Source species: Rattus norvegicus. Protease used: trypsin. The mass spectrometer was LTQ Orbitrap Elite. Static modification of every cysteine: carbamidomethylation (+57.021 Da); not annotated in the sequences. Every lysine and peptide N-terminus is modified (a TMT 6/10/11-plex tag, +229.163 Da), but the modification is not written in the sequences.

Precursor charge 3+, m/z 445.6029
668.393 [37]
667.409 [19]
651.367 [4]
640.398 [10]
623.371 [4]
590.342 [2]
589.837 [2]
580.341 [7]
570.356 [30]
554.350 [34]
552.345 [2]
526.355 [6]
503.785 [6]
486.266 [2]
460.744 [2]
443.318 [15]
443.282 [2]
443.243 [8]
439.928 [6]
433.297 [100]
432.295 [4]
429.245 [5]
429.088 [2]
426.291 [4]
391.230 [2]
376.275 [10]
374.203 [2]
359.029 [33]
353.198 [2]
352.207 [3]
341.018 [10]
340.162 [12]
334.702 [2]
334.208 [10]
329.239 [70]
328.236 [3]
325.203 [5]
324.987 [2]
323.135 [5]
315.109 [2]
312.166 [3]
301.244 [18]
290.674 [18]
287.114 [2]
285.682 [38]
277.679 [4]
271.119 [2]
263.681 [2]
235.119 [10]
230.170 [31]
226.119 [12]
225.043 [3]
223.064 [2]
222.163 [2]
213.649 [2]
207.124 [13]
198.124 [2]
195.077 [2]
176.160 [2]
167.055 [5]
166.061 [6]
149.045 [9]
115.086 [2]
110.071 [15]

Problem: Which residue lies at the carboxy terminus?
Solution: Lysine, symbol K.

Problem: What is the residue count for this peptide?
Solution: 8 residues long.

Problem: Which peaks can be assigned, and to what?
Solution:
mz,ion
110.071,H immonium
198.124,internal PQ-28
207.124,internal PH-28
226.119,internal PQ
230.170,whole tag
235.119,internal PH
285.682,y3(2+)
301.244,a1
329.239,b1
334.208,y4(2+)
340.162,internal PQN
376.275,y1
391.230,y5(2+)
426.291,b2
433.297,y2
439.928,precursor-17(3+)
443.243,b6-17(2+)
503.785,y7(2+)
526.355,a3
552.345,y3-18
554.350,b3
570.356,y3
640.398,a4
651.367,b4-17
667.409,y4
668.393,b4

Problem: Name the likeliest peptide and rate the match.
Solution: VPQNPHGK
ID confidence: confident
Next best: none

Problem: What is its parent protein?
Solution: Nucleolin (Ncl, P13383), residues 517 to 524 (other genes whose proteins hold it: 1).

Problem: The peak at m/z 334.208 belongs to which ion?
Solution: m/z 334.208 is due to y4(2+), that is, the last 4 residues (PHGK), charge 2+.